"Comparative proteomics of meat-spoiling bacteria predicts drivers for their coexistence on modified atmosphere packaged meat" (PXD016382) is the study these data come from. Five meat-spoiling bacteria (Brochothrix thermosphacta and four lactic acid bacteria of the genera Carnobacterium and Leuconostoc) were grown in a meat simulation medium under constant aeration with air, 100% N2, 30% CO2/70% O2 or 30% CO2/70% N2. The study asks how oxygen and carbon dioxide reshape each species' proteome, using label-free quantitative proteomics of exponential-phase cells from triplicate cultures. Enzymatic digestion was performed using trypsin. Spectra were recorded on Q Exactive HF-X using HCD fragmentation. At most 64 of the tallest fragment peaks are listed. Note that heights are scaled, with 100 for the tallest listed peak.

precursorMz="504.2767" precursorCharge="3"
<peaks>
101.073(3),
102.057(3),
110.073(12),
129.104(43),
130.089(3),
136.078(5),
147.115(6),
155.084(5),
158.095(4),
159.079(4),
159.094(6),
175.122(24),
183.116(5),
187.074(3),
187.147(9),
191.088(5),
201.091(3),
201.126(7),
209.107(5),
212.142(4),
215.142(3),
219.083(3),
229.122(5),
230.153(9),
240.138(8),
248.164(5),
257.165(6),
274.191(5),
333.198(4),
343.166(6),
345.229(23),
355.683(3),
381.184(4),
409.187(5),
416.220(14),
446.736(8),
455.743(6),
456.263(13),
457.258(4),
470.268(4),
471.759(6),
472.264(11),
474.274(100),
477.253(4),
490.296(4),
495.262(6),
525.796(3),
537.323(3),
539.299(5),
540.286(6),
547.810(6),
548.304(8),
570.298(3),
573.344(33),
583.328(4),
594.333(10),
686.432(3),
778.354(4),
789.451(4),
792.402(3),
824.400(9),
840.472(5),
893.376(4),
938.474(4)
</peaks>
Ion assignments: [(102.057, "Imm-E"), (155.084, "int(PG)"), (158.095, "y1-NH3"), (159.079, "int(GT)"), (175.122, "y1"), (187.074, "int(GE)"), (201.091, "int(EA)"), (201.126, "int(VE-CO)"), (212.142, "b2-H2O"), (229.122, "int(VE)"), (230.153, "b2"), (257.165, "y2-NH3"), (274.191, "y2"), (345.229, "y3"), (355.683, "b8-H2O^2+"), (416.220, "b4"), (456.263, "y4-H2O"), (474.274, "y4"), (495.262, "b5-H2O"), (539.299, "y11-H2O^2+"), (548.304, "y11^2+"), (570.298, "b6"), (573.344, "y5"), (686.432, "y6"), (840.472, "y8"), (938.474, "b10")]
Proposed peptides: {"TKGEPGTGN[Ammonia-loss]IVEAVR": 0.70}
Observed mass: 1509.808 Da